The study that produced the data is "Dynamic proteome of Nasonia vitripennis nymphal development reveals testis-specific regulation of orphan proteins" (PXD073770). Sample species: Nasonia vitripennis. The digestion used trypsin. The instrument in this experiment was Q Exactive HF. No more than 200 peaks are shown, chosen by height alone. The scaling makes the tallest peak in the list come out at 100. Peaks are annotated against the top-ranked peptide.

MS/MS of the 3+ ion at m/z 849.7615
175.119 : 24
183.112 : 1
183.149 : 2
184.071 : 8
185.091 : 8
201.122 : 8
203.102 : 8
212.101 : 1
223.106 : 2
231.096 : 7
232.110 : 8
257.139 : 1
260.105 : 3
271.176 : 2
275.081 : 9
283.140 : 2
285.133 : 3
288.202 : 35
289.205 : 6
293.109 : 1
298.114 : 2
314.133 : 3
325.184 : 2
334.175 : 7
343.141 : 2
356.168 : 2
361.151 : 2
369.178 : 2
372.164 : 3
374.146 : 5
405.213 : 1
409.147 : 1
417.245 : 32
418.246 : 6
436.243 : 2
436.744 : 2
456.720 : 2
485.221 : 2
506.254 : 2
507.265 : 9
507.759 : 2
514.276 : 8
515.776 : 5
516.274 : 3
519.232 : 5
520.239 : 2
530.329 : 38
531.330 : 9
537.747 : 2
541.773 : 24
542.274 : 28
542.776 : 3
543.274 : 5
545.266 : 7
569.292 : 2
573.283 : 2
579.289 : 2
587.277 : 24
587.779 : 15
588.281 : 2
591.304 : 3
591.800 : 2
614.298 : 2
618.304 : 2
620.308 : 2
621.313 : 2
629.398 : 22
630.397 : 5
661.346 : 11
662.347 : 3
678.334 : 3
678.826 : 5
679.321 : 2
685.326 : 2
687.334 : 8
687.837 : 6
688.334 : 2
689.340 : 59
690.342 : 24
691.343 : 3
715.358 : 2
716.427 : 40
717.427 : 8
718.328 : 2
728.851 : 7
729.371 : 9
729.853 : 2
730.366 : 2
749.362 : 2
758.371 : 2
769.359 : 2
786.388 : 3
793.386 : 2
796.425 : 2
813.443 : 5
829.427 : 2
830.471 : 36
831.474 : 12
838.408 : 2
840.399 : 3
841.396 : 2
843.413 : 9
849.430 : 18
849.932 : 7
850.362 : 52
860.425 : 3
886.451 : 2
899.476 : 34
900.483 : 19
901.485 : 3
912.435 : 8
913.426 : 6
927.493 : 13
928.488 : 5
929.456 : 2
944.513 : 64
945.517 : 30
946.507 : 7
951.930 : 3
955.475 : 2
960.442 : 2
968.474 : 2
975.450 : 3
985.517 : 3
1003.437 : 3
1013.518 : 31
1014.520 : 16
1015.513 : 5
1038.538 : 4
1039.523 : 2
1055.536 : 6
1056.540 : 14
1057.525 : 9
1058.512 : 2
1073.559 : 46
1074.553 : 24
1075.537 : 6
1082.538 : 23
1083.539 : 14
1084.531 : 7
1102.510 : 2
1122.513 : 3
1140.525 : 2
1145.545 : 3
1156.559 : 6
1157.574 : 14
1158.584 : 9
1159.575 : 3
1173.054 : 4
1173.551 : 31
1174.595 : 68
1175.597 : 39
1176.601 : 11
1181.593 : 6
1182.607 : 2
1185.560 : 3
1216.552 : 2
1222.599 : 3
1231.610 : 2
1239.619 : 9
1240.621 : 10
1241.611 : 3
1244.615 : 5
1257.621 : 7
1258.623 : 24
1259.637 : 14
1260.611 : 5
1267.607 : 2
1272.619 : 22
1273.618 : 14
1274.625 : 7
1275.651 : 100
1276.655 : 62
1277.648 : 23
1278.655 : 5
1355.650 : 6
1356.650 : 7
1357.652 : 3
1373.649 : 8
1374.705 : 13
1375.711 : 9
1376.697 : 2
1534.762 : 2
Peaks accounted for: 175.12: y1, 288.20: y2, 417.25: y3, 530.33: y4, 629.40: y5, 716.43: y6, 830.47: y7, 944.51: y8, 1073.56: y9, 1174.60: y10, 1275.65: y11, 1374.71: y12, 1534.76: y13, 334.18: b3, 405.21: b4, 542.27: b5, 689.34: b6, 786.39: b7, 899.48: b8, 1013.52: b9, 507.27: b9++, 1173.55: b10, 587.28: b10++, 1272.62: b11, 1373.65: b12, 687.33: b12++, 271.18: y2-NH3, 813.44: y7-NH3, 927.49: y8-NH3, 1055.54: y9-H2O, 1056.54: y9-NH3, 1157.57: y10-NH3, 579.29: y10-NH3++, 1258.62: y11-NH3, 1355.65: b12-H2O, 1356.65: b12-NH3, 678.33: b12-H2O++, 678.83: b12-NH3++, 728.85: b13-H2O++, 793.39: b14-H2O++, 514.28: a5, 661.35: a6, 985.52: a9, 1244.62: a11, 183.11: int(VT-H2O), 185.09: int(TT-H2O), 201.12: int(VT), 203.10: int(TT), 231.10: int(TE), 232.11: int(C[Carbamidomethyl]V-CO), 257.14: int(HF-CO), 260.11: int(C[Carbamidomethyl]V), 275.08: int(NC[Carbamidomethyl]), 285.13: int(HF), 325.18: int(PIN), 343.14: int(C[Carbamidomethyl]VT-H2O), 356.17: int(AHF), 361.15: int(C[Carbamidomethyl]VT), 372.16: int(YAH), 374.15: int(NC[Carbamidomethyl]V), 519.23: int(YAHF), 289.21: y2 M+1, 418.25: y3 M+1, 520.24: int(YAHF) M+1, 531.33: y4 M+1, 543.27: b5 M+1, 587.78: b10++ M+1, 588.28: b10++ M+2, 630.40: y5 M+1, 662.35: a6 M+1, 687.84: b12++ M+1, 688.33: b12++ M+2, 690.34: b6 M+1, 691.34: b6 M+2, 717.43: y6 M+1, 831.47: y7 M+1, 900.48: b8 M+1, 901.49: b8 M+2, 928.49: y8-NH3 M+1, 945.52: y8 M+1, 1014.52: b9 M+1, 1074.55: y9 M+1, 1158.58: y10-NH3 M+1, 1175.60: y10 M+1, 1176.60: y10 M+2, 1273.62: b11 M+1, 1274.63: b11 M+2, 1276.66: y11 M+1, 1277.65: y11 M+2, 1278.66: y11 M+3, 1357.65: b12-NH3 M+1, 1375.71: y12 M+1
Sequence: AVYAHFPINC[Carbamidomethyl]VTTENNSVIEIR
Confidence in the match: secure, 99%
Mods: carbamidomethylation on C10 | Molecular formula: C112H175N31O35S | Backbone bonds with an ion: 19 of 21 | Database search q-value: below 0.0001 | Protein match: Large ribosomal subunit protein uL6 (A0A7M7TBN8) | Position in protein: 92-113 | Organism: Nasonia vitripennis | Residues the ladder does not order: A1-Y3